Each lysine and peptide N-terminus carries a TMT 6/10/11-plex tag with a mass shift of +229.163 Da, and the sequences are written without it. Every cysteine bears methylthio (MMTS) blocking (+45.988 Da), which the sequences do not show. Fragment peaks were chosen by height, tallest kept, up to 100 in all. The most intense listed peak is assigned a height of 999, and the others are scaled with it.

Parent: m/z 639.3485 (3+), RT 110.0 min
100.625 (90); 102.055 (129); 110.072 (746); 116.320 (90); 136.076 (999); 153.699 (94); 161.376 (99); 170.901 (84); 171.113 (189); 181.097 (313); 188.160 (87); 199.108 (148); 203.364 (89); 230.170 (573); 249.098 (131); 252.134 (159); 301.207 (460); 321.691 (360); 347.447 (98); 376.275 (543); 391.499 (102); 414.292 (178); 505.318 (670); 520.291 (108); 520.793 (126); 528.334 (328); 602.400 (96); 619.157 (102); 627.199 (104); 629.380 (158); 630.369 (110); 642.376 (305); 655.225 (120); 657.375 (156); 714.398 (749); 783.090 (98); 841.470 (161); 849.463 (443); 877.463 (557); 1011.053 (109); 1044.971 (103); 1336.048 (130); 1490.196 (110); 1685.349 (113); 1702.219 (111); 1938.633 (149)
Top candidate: ALNEGYPTAQHEK
Estimated probability: 99%
Next best: none close
Molecular formula: C79[13C]8H136N20[15N]2O26
Theoretical neutral mass: 1915.0205 Da
Share of listed intensity explained: 77%
Backbone bonds with an ion: 10 of 12
Protein match: Very long-chain specific acyl-CoA dehydrogenase, mitochondrial (ACADVL, G1SS41)
Location: 587-599
Stretches of unproven order: P7-T8, A9-Q10
Annotation:
y1	376.275
y2	505.318
y3	642.376
y3 2+	321.691
y5	841.470
y7 2+	520.291
b1	301.207
b2	414.292
b3	528.334
b4	657.375
b5	714.398
b6	877.463
a4	629.380
a6	849.463
internal-PT-CO	171.113
internal-PT-H2O	181.097
internal-PT	199.108
Imm-E	102.055
Imm-H	110.072
Imm-Y	136.076
whole tag	230.170
y7 2+ 13C	520.793

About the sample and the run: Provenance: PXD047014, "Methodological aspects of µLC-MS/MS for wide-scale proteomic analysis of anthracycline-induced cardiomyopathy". Sample source (organism): Oryctolagus cuniculus. The study tests whether microflow LC-MS/MS can replace nanoflow LC-MS/MS for deep TMT-based proteomics, applied to rabbit left ventricular myocardium from severe daunorubicin-induced cardiomyopathy. Three daunorubicin-treated and three saline control rabbits were TMT-labelled, pooled, and analysed after 1D or 2D (high-pH fractionation) separation. Recorded for this sample: strain: New Zealand White; material: left ventricular myocardium; tmt channels: daunorubicin-treated and saline control, 3 animals each. Digestion was done with trypsin. Instrument: Q Exactive (fragmentation by HCD).